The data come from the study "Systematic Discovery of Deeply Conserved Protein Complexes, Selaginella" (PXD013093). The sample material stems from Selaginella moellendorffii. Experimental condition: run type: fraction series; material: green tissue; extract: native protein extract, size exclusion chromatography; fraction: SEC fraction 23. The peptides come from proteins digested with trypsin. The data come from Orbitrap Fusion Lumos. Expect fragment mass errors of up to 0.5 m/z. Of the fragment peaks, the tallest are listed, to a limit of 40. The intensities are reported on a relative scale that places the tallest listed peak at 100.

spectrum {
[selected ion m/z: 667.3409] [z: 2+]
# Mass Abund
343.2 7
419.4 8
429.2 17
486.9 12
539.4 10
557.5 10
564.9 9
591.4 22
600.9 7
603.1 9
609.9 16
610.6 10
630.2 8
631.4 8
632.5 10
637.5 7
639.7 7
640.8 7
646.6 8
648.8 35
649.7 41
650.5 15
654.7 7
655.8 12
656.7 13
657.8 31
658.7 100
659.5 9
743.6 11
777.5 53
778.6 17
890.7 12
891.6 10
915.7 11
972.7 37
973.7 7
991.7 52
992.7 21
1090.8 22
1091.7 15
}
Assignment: DKVTIWGDGNTK
P(correct): 99%
Other contenders: none
Elemental formula: C58H92N16O20
Explained intensity: 57%
Bonds covered: 7 of 11
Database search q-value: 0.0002
Observed mass: 1332.667 Da
Annotation:
  343.2 b3+
  419.4 y4+
  539.4 b5-H2O+
  557.5 b5+
  591.4 y6+
  600.9 y11-H2O++
  658.7 prec-H2O++
  743.6 b6+
  777.5 y7+
  778.6 y7+ M+1
  890.7 y8+
  915.7 b8+
  972.7 b9+
  991.7 y9+
  992.7 y9+ M+1
  1090.8 y10+
  1091.7 y10+ M+1